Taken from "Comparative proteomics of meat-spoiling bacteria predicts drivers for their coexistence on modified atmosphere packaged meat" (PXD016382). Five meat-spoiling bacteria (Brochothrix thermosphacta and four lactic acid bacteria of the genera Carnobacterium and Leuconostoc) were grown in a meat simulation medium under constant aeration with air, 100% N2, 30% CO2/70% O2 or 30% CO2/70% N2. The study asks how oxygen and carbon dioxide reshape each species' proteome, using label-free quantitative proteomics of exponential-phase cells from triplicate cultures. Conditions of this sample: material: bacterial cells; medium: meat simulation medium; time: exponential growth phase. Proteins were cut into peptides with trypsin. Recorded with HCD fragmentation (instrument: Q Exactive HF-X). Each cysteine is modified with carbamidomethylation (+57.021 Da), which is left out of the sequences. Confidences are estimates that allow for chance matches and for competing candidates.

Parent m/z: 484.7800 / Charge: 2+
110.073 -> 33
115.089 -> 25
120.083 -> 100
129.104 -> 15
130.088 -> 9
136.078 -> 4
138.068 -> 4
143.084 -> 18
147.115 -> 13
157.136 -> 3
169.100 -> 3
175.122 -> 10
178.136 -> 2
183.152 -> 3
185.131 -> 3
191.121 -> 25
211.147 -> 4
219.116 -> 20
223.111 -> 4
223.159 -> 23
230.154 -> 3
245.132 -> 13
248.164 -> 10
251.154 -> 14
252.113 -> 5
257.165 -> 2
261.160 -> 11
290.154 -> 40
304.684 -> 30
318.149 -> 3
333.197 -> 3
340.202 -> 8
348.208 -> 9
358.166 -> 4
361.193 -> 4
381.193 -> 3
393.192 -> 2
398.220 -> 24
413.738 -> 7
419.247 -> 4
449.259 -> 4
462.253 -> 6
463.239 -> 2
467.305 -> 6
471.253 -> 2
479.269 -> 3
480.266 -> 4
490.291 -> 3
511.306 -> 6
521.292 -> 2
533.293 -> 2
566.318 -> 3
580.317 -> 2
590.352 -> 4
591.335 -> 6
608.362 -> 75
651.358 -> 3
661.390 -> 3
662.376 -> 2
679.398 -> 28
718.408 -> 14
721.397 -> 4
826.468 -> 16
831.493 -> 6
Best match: HILDEITK (very high)
Modified residues: none
Elemental formula: C43H73N11O14
Intensity explained: 20%
Organism: Brochothrix thermosphacta
Peak labels:
110.073 -> 33 "immonium H"
115.089 -> 25 "none"
120.083 -> 100 "none"
129.104 -> 15 "y(1)-H2O"
130.088 -> 9 "y(1)-NH3"
136.078 -> 4 "none"
138.068 -> 4 "none"
143.084 -> 18 "none"
147.115 -> 13 "y(1)"
157.136 -> 3 "none"
169.100 -> 3 "none"
175.122 -> 10 "none"
178.136 -> 2 "none"
183.152 -> 3 "none"
185.131 -> 3 "none"
191.121 -> 25 "none"
211.147 -> 4 "none"
219.116 -> 20 "none"
223.111 -> 4 "none"
223.159 -> 23 "a(2)"
230.154 -> 3 "y(2)-H2O"
245.132 -> 13 "none"
248.164 -> 10 "y(2)"
251.154 -> 14 "b(2)"
252.113 -> 5 "none"
257.165 -> 2 "none"
261.160 -> 11 "none"
290.154 -> 40 "none"
304.684 -> 30 "none"
318.149 -> 3 "none"
333.197 -> 3 "none"
340.202 -> 8 "none"
348.208 -> 9 "none"
358.166 -> 4 "none"
361.193 -> 4 "none"
381.193 -> 3 "none"
393.192 -> 2 "none"
398.220 -> 24 "none"
413.738 -> 7 "none"
419.247 -> 4 "none"
449.259 -> 4 "none"
462.253 -> 6 "none"
463.239 -> 2 "none"
467.305 -> 6 "none"
471.253 -> 2 "none"
479.269 -> 3 "b(4)"
480.266 -> 4 "none"
490.291 -> 3 "y(4)"
511.306 -> 6 "none"
521.292 -> 2 "none"
533.293 -> 2 "none"
566.318 -> 3 "none"
580.317 -> 2 "none"
590.352 -> 4 "none"
591.335 -> 6 "none"
608.362 -> 75 "none"
651.358 -> 3 "none"
661.390 -> 3 "none"
662.376 -> 2 "none"
679.398 -> 28 "none"
718.408 -> 14 "y(6)"
721.397 -> 4 "b(6)"
826.468 -> 16 "none"
831.493 -> 6 "y(7)"